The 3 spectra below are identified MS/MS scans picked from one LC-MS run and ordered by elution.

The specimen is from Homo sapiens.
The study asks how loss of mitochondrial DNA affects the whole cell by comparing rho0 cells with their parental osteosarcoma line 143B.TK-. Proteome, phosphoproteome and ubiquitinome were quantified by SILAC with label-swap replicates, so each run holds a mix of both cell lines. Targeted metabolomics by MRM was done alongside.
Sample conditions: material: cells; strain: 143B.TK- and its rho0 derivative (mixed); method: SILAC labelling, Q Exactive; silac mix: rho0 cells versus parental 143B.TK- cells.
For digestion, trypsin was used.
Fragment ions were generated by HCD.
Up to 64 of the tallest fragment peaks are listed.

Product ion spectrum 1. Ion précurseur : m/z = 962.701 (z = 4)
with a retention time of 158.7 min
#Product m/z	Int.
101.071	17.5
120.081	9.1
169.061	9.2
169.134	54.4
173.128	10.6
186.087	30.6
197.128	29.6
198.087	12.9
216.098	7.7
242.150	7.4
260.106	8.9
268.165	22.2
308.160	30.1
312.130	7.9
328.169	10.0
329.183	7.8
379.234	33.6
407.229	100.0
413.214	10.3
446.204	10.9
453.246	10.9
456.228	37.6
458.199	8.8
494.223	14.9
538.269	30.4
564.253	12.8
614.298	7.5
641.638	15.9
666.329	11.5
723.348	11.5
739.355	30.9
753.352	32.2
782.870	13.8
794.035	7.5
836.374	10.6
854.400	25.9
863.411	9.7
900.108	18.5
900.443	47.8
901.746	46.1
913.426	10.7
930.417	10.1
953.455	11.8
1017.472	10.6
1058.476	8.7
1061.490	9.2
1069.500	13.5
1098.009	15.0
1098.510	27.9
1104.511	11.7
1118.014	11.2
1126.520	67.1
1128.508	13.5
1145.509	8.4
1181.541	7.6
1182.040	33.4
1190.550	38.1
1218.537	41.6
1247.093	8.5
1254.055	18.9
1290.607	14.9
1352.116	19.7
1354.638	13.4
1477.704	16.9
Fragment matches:
413.214  y3+ +HEK
753.352  y6+ +PQD
854.400  y7+ +T
1477.704  y13+
739.355  y13++
782.870  y14++ +S
913.426  y17++ +GGF
641.638  y18+++ +P
1069.500  y20++ +SQ
1098.009  y21++ +G
1126.520  y22++ +G
1190.550  y23++ +Q
794.035  y23+++
1247.093  y24++ +I
1290.607  y25++ +S
1354.638  y27++ +GA
1061.490  y32+++
308.160  b3+ +[Gln->pyro-Glu]-QVP
407.229  b4+ +V
538.269  b5+ +M
666.329  b6+ +Q
723.348  b7+ +G
1017.472  y19-NH3++
1118.014  y22-NH3++
1181.541  y23-H2O++
1182.040  y23-NH3++
863.411  b9-H2O+
379.234  a4+
169.134  int. VP-CO
186.087  int. QG
197.128  int. VP
198.087  int. SQ-H2O
216.098  int. SQ
242.150  int. IQ
260.106  int. MQ
328.169  int. PVM
329.183  int. SIQ
446.204  int. PGGFS
456.228  int. PVMQ
614.298  int. PVMQGT
101.071  Imm-Q
120.081  Imm-F
1098.510  y21++ iso1
Peptide call: [Gln->pyro-Glu]-QVPVMQGTGMQGASIQGGSQPGGFSPGQNQVTPQDHEK, probability 99%
PTMs: cyclisation to pyroglutamate on the N-terminus | Order not shown by the fragments: Q1-P3, T8-Q11, G12-A13, S19-Q20, G22-F24, P26-V31, P33-D35, H36-K38

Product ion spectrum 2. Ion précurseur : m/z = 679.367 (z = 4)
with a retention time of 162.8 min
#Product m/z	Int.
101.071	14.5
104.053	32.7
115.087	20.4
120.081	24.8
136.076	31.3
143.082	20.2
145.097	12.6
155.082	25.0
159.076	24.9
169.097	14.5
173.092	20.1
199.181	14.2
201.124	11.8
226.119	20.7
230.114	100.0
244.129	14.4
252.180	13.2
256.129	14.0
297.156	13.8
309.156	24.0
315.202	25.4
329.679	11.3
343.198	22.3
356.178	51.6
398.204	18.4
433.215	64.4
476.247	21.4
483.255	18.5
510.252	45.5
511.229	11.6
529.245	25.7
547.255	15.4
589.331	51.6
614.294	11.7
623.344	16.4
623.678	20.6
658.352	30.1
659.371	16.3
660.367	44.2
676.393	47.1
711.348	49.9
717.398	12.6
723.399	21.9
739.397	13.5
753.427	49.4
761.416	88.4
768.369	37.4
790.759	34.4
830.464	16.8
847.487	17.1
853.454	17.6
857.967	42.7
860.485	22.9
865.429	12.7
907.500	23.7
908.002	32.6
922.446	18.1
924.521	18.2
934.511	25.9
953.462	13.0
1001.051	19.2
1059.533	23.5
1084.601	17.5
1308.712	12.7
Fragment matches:
476.247  y4+
589.331  y5+ +I
660.367  y6+ +A
761.416  y7+ +T
860.485  y8+ +V
857.967  y16++
907.500  y17++ +V
1084.601  y21++
723.399  y21+++
143.082  b2+ +AA
244.129  b3+ +T
547.255  b6+ +ATM
173.092  y3-NH3++
230.114  y4-NH3++
226.119  b3-H2O+
297.156  b4-H2O+
398.204  b5-H2O+
529.245  b6-H2O+
853.454  b18-H2O++
115.087  a2+
256.129  int. PAS
343.198  int. SVVG
101.071  Imm-Q
104.053  Imm-M
908.002  y17++ iso1
Peptide call: AATATMPASVVGQRPTIAMVTAINSQK, probability 90%
PTMs: none | Order not shown by the fragments: A4-M6, P7-V10, G12-M19, N24-K27

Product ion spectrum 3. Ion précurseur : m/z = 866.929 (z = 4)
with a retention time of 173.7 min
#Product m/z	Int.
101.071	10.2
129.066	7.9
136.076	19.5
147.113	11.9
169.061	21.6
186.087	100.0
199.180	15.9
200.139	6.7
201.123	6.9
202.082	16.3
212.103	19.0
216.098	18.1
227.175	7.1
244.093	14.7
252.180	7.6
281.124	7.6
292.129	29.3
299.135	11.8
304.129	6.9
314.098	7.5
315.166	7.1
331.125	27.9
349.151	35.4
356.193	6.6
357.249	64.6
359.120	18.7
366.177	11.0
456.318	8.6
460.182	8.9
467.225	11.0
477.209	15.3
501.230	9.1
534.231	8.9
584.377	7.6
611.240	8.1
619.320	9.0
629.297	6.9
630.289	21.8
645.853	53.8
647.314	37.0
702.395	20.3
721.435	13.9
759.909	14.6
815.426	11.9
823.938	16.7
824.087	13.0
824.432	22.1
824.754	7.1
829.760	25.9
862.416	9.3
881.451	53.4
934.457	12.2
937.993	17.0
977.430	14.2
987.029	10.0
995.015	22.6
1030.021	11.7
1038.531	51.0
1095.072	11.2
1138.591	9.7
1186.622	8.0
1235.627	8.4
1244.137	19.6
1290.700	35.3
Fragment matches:
147.113  y1+ +K
357.249  y3+ +PI
456.318  y4+ +V
584.377  y5+ +Q
721.435  y6+ +H
1290.700  y11+
645.853  y11++
702.395  y12++ +L
759.909  y13++ +D
823.938  y14++ +Q
881.451  y15++ +D
937.993  y16++ +L
995.015  y17++ +N
1038.531  y18++ +S
1095.072  y19++ +L
1138.591  y20++ +S
1244.137  y22++ +PN
829.760  y22+++
186.087  b2+ +GQ
349.151  b3+ +Y
477.209  b4+ +Q
534.231  b5+ +G
647.314  b6+ +L
977.430  b9+ +SQD
815.426  y14-NH3++
1030.021  y18-NH3++
1235.627  y22-NH3++
169.061  b2-NH3+
460.182  b4-NH3+
630.289  b6-NH3+
619.320  a6+
201.123  int. LS
202.082  int. NS
212.103  int. PN
216.098  int. SQ
244.093  int. QD
281.124  int. PNS-H2O
292.129  int. QY
299.135  int. PNS
315.166  int. NSL
331.125  int. SQD
359.120  int. DQD
101.071  Imm-Q
136.076  Imm-Y
Peptide call: GQYQGLSQDPNSLSNLDQDLPNNMIHQVPIK with an M+1 precursor, probability 90%
PTMs: none | Order not shown by the fragments: G1-Q2, S7-D9, P10-N11, P21-I25, P29-I30